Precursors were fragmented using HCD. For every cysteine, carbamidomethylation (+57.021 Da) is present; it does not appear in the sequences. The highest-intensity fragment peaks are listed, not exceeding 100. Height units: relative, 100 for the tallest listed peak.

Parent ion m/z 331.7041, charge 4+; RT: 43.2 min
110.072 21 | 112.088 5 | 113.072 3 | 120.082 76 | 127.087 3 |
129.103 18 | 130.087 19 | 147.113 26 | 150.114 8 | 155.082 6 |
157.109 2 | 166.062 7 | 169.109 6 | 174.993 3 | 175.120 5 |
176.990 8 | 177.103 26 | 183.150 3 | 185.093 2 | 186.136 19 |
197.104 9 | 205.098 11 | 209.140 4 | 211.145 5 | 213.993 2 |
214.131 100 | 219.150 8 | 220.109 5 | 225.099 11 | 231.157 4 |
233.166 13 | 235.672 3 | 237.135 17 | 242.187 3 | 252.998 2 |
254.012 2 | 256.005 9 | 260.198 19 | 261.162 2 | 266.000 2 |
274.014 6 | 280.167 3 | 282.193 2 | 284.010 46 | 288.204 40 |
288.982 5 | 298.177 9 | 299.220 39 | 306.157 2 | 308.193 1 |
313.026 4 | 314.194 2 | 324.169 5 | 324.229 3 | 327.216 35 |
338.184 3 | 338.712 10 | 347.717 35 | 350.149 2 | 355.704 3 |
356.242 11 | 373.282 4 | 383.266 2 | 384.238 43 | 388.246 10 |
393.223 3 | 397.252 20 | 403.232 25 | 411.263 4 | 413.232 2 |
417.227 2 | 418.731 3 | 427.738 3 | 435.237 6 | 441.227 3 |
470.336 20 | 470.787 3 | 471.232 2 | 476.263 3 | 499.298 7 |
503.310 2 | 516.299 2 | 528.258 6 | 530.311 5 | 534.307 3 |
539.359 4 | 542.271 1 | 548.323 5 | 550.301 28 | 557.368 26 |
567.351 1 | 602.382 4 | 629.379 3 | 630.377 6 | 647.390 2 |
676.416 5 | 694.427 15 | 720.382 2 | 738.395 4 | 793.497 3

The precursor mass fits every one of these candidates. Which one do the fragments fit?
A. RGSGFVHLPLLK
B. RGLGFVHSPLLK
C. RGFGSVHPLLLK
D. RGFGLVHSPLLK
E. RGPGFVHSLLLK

Answer: B (RGLGFVHSPLLK).

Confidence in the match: very strong
Annotation: 110.07: imm. H, 112.09: imm. R-NH3, 120.08: imm. F, 129.10: y1-H2O, 130.09: y1-NH3, 147.11: y1, 177.10: int(GF-CO), 183.15: int(PL-CO), 185.09: int(SP), 186.14: a2, 197.10: b2-NH3, 205.10: int(GF), 209.14: int(VH-CO), 211.15: int(PL), 214.13: b2, 225.10: int(HS), 235.67: y4²⁺, 237.14: int(VH), 242.19: y2-H2O, 260.20: y2, 280.17: int(SPL-H2O), 298.18: int(SPL), 299.22: a3, 306.16: int(VHS-H2O), 314.19: y8³⁺, 324.17: int(VHS), 324.23: int(PLL), 327.22: b3, 338.71: y6-H2O²⁺, 347.72: y6²⁺, 356.24: a4, 373.28: y3, 384.24: b4, 388.25: y7-H2O²⁺, 397.25: y7²⁺, 411.26: int(SPLL), 418.73: b8-H2O²⁺, 427.74: b8²⁺, 435.24: int(HSPL), 441.23: int(GFVH), 470.34: y4, 470.79: y8²⁺, 476.26: b9²⁺, 499.30: y9²⁺, 539.36: y5-H2O, 557.37: y5, 602.38: a6, 630.38: b6, 676.42: y6-H2O, 694.43: y6, 793.50: y7